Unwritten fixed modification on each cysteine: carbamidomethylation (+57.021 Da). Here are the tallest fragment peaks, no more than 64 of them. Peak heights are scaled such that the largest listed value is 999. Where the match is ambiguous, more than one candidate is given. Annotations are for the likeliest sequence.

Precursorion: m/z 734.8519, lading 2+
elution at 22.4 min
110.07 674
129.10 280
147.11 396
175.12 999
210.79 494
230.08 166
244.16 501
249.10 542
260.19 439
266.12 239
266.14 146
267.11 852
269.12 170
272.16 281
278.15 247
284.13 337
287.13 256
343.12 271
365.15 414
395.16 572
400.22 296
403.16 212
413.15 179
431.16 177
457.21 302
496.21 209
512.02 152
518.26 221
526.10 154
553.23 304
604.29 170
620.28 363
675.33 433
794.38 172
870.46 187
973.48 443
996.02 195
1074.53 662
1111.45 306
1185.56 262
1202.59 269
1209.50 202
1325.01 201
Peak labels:
147.11,y1 +K
260.19,y2 +L
604.29,y5 +NDD
675.33,y6 +A
973.48,y9 +GIQ
1074.53,y10 +T
1202.59,y11 +Q
267.11,b2 +[+42.0106]-SH
395.16,b3 +Q
496.21,b4 +T
553.23,b5 +G
794.38,b7 +IQ
1209.50,b11
129.10,y1-H2O
1185.56,y11-NH3
249.10,b2-H2O
230.08,internal ND
266.12,internal HQ
269.12,internal QTG-H2O
272.16,internal TGI
287.13,internal QTG
400.22,internal QTGI
110.07,immonium H
Proposed sequence: [+42.0106]-SHQTGIQANDDLK (99%)
Modified residues: acetylation on the N-terminus
Molecular formula: C60H97N19O24
Calculated mass: 1467.6954 Da
Bonds covered: 8 of 12
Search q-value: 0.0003
Protein match: Twinfilin (LOC116298198, A0A6P8I3L8)
Observed mass: 1467.689 Da
Order not fixed by the main ion series: S1-H2, I6-Q7, N9-D11

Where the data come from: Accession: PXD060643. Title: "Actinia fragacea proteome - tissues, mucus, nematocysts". Organism: Actinia fragacea. Conditions of this sample: extract: SDT buffer protein extract, trypsin digest. Digestion was done with trypsin. MS/MS acquired on Q Exactive HF.